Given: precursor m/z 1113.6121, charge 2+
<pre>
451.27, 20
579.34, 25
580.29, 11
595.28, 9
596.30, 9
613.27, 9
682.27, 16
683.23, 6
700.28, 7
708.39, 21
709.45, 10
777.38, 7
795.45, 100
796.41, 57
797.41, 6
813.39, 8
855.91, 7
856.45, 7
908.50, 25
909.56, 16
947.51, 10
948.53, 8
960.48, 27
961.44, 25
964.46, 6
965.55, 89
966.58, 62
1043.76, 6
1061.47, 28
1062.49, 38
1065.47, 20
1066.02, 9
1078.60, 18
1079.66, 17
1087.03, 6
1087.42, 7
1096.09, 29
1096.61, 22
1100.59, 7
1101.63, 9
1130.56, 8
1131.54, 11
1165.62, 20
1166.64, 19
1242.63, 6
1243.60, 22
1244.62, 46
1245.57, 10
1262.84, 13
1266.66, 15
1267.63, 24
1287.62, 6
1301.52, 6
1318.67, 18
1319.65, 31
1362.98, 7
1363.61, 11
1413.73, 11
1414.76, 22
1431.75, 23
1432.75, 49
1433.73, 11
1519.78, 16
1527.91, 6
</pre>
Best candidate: (ac)-AALDSLSLFTSLGLSEQK(tmtpro)
Estimated probability: 99%
Precursor mass error: -0.9 ppm | Bonds covered: 12 of 17 | Organism: Homo sapiens | Neutral mass: 2225.210 Da
What each peak is: 795.45 y4, 965.55 y6, 966.58 y6 iso1, 796.41 y4 iso1, 1061.47 b10, 960.48 b9, 908.50 y5, 579.34 y2, 1431.75 b14, 1243.60 b12-H2O, 708.39 y3, 1165.62 y8, 451.27 y1, 1078.60 y7, 1318.67 b13, 909.56 y5 iso1, 682.27 b7-H2O, 1266.66 y9, 1413.73 y10, 580.29 y2 iso1, 709.45 y3 iso1, 947.51 y6-H2O, 596.30 b6-NH3, 613.27 b6, 595.28 b6-H2O, 1130.56 b11-H2O, 813.39 b8, 777.38 y4-H2O, 700.28 b7, 683.23 b7-H2O iso1

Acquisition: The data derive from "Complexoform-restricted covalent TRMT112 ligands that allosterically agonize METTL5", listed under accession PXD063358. Species sampled: Homo sapiens. Conditions of this sample: strain: Ramos; material: cells; extract: streptavidin enrichment of probe-labelled proteins (protein-directed ABPP); method: TMT multiplex, MS3, Orbitrap; multiplexed conditions: DMSO or competitors FWG-1A, FWG-1B, FWG-2A, FWG-2B (50 µM, 3 h) followed by alkyne probes FWG-3A, FWG-3B, FWG-4A, FWG-4B (10 µM, 1 h); fraction: 08. Digested with trypsin. Fragment ions were generated by CID. Expect fragment mass errors of up to 0.5 m/z.